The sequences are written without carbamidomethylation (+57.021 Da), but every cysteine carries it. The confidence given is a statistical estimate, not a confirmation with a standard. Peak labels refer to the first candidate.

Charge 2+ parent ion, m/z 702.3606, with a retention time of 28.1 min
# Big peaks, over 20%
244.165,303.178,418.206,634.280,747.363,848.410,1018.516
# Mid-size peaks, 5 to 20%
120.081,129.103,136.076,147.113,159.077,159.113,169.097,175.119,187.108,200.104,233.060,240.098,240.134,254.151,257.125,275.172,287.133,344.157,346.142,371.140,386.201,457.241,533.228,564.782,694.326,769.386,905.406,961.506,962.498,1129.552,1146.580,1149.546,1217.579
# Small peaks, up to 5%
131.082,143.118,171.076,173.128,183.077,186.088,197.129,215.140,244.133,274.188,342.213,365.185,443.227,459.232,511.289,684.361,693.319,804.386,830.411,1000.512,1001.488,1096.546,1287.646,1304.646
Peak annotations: 131.08 = int(SA-CO); 159.08 = int(SA); 159.11 = a2; 169.10 = b2-H2O; 175.12 = y1; 186.09 = int(QG); 187.11 = b2; 197.13 = int(IT-H2O); 200.10 = int(AQ); 215.14 = int(IT); 240.13 = b3-H2O; 257.13 = int(AQG); 287.13 = int(SAQ); 303.18 = y2; 344.16 = int(SAQG); 365.19 = y6-H2O(2+); 386.20 = b4; 418.21 = y3; 443.23 = b5; 533.23 = y4; 564.78 = y10-H2O(2+); 634.28 = y5; 747.36 = y6; 830.41 = y7-H2O; 848.41 = y7; 961.51 = y8; 1000.51 = y9-H2O; 1001.49 = y9-NH3; 1018.52 = y9; 1129.55 = y10-NH3; 1146.58 = y10; 1304.65 = y12
Sequences that fit: {"VSAQGITLTDN(deam)QR": "strong, 90%", "VSAQGITLTDNQ(deam)R": "very weak, 5%"}
The doubt is over which residue is modified.
Formula: C57H98N18O23 | Theoretical neutral mass: 1402.7052 Da | Measured neutral mass: 1402.707 Da | Order not shown by the fragments: none

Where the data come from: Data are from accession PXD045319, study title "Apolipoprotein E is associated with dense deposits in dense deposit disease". Sample organism: Homo sapiens. Sample details: material: laser-microdissected glomeruli (FFPE kidney biopsy). Enzymatic digestion was performed using trypsin.